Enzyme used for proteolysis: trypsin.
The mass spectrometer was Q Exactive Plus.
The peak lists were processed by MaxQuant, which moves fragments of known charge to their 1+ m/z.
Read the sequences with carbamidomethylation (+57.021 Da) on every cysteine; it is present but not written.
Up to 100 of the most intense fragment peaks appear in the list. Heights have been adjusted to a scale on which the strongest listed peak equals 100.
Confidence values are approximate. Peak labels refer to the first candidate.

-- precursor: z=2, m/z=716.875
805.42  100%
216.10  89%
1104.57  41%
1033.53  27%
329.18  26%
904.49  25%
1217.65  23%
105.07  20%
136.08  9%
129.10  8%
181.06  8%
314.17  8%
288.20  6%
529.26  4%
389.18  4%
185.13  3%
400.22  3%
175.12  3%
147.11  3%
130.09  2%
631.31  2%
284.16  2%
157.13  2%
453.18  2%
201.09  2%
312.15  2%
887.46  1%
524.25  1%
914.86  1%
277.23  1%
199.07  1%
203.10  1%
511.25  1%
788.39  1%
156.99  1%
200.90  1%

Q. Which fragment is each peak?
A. {"805.42": "y6", "216.10": "b2", "1104.57": "y9", "1033.53": "y8", "329.18": "b3", "904.49": "y7", "1217.65": "y10", "136.08": "Y immonium", "314.17": "internal-LAE", "288.20": "y2", "529.26": "b5", "389.18": "internal-PYQ", "185.13": "internal-LA", "400.22": "b4", "175.12": "y1", "631.31": "internal-PYQEI", "157.13": "internal-LA-CO", "201.09": "internal-AE", "312.15": "b3-NH3", "887.46": "y7-NH3", "199.07": "b2-NH3", "511.25": "b5-H2O", "788.39": "y6-NH3"}

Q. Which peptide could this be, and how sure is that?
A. SQLAEVPYQEIR
Estimated confidence: very high